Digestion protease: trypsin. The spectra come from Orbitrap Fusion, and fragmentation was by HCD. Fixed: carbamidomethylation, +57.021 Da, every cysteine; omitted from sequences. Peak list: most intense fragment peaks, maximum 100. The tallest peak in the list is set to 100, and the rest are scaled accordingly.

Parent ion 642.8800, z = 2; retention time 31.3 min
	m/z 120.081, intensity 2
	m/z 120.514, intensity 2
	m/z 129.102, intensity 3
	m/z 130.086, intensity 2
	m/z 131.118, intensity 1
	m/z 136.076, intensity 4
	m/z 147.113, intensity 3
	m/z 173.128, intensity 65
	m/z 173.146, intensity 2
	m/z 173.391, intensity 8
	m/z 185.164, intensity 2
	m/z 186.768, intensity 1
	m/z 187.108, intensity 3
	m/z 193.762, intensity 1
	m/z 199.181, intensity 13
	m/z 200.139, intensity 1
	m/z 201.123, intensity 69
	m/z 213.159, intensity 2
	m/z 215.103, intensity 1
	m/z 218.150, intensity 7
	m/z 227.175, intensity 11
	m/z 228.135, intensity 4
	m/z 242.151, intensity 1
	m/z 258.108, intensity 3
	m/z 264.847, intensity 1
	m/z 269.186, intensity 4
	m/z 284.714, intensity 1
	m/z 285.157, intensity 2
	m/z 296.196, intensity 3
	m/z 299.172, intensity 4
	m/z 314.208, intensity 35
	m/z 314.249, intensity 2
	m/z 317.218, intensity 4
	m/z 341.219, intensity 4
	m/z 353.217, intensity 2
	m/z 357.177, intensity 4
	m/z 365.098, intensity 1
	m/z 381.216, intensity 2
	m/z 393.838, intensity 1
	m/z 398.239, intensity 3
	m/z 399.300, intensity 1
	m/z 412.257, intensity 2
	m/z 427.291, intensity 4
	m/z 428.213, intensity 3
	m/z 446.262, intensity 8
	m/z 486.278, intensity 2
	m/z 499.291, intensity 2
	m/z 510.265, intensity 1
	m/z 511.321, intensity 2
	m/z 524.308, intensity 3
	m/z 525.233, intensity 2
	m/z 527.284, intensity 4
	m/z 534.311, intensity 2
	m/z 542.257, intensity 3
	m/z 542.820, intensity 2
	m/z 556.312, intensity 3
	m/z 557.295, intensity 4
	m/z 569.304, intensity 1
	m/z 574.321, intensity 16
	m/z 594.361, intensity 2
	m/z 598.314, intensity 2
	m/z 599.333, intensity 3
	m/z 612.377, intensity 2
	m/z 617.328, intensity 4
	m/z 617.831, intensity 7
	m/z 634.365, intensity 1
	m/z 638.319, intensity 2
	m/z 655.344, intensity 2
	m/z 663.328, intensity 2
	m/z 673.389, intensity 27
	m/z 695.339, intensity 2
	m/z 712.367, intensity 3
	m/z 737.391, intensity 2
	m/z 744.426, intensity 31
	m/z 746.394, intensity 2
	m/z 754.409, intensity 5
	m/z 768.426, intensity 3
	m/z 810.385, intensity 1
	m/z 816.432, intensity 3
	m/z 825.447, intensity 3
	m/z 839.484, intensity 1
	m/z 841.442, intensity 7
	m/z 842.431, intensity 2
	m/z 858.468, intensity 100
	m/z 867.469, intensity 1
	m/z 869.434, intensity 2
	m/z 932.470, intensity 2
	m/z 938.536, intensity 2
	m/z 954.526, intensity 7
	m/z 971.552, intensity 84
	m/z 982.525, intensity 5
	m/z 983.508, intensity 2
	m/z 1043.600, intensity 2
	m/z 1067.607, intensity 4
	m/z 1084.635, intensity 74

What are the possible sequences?
- TVILNAVQEVAK (prob. 99%)

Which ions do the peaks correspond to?
* 147.113 = y1
* 218.150 = y2
* 317.218 = y3
* 446.262 = y4
* 574.321 = y5
* 673.389 = y6
* 744.426 = y7
* 858.468 = y8
* 971.552 = y9
* 486.278 = y9 2+
* 1084.635 = y10
* 542.820 = y10 2+
* 201.123 = b2
* 314.208 = b3
* 427.291 = b4
* 612.377 = b6
* 1067.607 = b10
* 129.102 = y1-H2O
* 130.086 = y1-NH3
* 200.139 = y2-H2O
* 556.312 = y5-H2O
* 557.295 = y5-NH3
* 841.442 = y8-NH3
* 954.526 = y9-NH3
* 534.311 = y10-NH3 2+
* 296.196 = b3-H2O
* 524.308 = b5-NH3
* 594.361 = b6-H2O
* 173.128 = a2
* 634.365 = precursor-NH3 2+
* 185.164 = int VI-CO
* 199.181 = int IL-CO
* 213.159 = int VI
* 227.175 = int IL
* 228.135 = int LN
* 258.108 = int QE
* 285.157 = int NAV
* 299.172 = int LNA
* 341.219 = int ILN
* 357.177 = int VQE
* 398.239 = int LNAV
* 412.257 = int ILNA
* 428.213 = int AVQE

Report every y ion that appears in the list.
y1, y2, y3, y4, y5, y6, y7, y8, y9 and y10.

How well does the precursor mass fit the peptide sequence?
Computed m/z 642.8797, giving +0.4 ppm error.

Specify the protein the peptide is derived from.
Orc1-like AAA ATPase domain-containing protein (FEAC_20330, A0A0D8FSQ2), residues 53 to 64.